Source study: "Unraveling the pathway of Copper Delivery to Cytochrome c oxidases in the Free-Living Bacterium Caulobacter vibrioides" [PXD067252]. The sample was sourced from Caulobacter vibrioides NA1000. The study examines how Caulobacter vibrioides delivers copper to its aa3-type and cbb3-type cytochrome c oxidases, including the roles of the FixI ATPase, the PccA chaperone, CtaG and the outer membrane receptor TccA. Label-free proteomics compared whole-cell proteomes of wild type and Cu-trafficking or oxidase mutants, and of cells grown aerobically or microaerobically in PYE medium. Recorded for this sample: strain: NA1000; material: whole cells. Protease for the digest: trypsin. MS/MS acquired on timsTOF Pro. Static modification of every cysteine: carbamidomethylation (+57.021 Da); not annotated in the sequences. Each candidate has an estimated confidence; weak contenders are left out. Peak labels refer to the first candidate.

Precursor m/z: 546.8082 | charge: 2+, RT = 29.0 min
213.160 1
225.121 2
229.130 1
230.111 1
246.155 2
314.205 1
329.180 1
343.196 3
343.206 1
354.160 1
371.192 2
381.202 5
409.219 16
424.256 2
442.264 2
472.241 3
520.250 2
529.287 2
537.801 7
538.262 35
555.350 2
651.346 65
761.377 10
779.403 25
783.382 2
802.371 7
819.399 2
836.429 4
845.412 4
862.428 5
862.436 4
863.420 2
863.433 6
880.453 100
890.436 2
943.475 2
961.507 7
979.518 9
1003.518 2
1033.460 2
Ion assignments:
* 246.155 = y2
* 409.219 = y3
* 538.262 = y4
* 651.346 = y5
* 779.403 = y6
* 880.453 = y7
* 979.518 = y8
* 213.160 = b2
* 314.205 = b3
* 442.264 = b4
* 555.350 = b5
* 229.130 = y2-NH3
* 520.250 = y4-H2O
* 381.202 = y6-H2O++
* 862.436 = y7-H2O
* 863.420 = y7-NH3
* 961.507 = y8-H2O
* 424.256 = b4-H2O
* 537.801 = prec-H2O++
* 230.111 = int. TQ
* 329.180 = int. VTQ
* 343.196 = int. TQL
* 371.192 = int. QLE
* 472.241 = int. TQLE
Possible sequences:
1. LVTQLEYAR, probability 99%
Cleavages seen: 7 of 8 | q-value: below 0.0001 | Protein: Phosphomethylpyrimidine synthase (thiC, B8GX84) | Taxon: Caulobacter vibrioides | Neutral mass: 1091.602 Da | Residues whose order the peaks leave open: A8-R9